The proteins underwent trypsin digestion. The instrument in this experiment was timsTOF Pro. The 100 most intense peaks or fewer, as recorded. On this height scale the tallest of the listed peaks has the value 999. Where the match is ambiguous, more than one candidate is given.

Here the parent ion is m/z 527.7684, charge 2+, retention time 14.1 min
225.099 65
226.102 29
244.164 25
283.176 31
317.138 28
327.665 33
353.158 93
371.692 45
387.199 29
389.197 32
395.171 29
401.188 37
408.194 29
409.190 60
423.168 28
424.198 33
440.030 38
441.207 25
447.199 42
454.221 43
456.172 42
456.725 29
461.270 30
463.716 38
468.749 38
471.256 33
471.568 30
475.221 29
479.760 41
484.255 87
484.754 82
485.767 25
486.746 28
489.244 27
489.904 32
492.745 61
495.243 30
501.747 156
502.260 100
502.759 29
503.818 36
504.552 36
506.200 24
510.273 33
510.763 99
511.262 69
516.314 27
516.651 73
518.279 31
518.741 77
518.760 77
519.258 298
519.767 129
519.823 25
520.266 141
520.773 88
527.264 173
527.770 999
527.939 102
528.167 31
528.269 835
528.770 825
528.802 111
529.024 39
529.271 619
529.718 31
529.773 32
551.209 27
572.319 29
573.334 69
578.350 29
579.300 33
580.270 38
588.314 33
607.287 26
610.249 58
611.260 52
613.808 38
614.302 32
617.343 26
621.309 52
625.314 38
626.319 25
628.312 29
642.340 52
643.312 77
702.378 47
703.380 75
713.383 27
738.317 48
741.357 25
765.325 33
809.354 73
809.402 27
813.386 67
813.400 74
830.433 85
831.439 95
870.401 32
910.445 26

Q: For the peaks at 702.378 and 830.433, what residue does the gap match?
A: The gap amounts to 128.055; the matching residue is glutamine (Q) at residue mass 128.059.

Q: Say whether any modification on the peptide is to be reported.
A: None to report.

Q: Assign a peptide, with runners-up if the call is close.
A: SHQEGAQAVK
Confidence in the match: 99%

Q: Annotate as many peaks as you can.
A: 225.099 (b2), 353.158 (b3), 484.255 (y9^2+), 484.754 (y9^2+ isotope), 516.314 (y5), 518.760 (precursor-H2O^2+), 519.258 (precursor-NH3^2+), 527.770 (precursor^2+), 528.269 (precursor^2+ isotope), 528.770 (precursor^2+ 2nd isotope), 529.271 (precursor^2+ 3rd isotope), 573.334 (y6), 610.249 (b6), 702.378 (y7), 738.317 (b7), 809.354 (b8), 813.400 (y8-NH3), 830.433 (y8)

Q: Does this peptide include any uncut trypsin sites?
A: Missed cleavages: none.